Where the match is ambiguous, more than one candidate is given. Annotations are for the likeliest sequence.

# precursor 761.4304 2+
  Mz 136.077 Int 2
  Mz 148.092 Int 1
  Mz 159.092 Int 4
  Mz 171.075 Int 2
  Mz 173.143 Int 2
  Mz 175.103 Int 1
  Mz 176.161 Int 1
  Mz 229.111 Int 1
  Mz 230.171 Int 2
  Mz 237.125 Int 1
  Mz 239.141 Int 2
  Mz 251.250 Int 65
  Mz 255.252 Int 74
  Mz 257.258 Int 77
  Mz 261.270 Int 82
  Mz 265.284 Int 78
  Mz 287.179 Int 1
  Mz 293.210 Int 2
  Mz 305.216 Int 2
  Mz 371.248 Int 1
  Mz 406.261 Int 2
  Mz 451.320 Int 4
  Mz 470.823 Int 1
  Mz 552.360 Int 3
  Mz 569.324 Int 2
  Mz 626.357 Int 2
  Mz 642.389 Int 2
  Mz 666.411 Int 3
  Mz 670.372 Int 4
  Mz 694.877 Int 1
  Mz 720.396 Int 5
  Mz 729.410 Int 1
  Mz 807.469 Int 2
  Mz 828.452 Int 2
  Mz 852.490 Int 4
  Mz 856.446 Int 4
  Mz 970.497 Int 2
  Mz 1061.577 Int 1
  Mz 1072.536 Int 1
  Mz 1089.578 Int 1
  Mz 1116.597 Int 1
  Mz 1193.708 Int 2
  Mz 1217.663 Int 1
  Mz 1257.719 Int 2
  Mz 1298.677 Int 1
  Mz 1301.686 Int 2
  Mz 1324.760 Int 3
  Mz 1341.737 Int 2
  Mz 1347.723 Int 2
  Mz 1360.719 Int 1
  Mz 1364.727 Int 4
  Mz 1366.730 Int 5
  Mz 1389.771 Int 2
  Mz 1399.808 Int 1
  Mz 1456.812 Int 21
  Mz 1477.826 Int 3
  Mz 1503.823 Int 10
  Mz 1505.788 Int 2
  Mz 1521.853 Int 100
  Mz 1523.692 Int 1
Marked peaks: y1 +K(+304.21) 451.320 | y2 +T 552.360 | y3 +N 666.411 | y4 +W 852.490 | y6 +YT 1116.597 | b1 +(+304.21)-T 406.261 | b2 +Y 569.324 | b3 +T 670.372 | b4 +W 856.446 | b5 +N 970.497 | a4 828.452 | p 1521.853 | imm(Y) 136.077 | imm(W) 159.092 | intact tag 305.216
Assignment: (+304.21)-TYTWNTK(+304.21)
Chance of being right: 0.90
Not ruled out: none close
Mods: a TMTpro tag on the N-terminus and a TMTpro tag on K7 | Monoisotopic mass: 1520.8484 Da | Precursor error: -1.4 ppm | Cleavages seen: 6 of 6 | Measured neutral mass: 1520.846 Da | Order not fixed by the main ion series: none

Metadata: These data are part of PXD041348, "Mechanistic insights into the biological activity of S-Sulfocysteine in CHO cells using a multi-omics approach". The sample was taken from Cricetulus griseus. The sample: run type: fraction series; strain: CHO-K1 GS; material: cells; extract: tryptic peptides, high pH reversed-phase fraction; fraction: fraction 4. Proteins were subjected to digestion with trypsin. The peptides were measured on timsTOF Pro.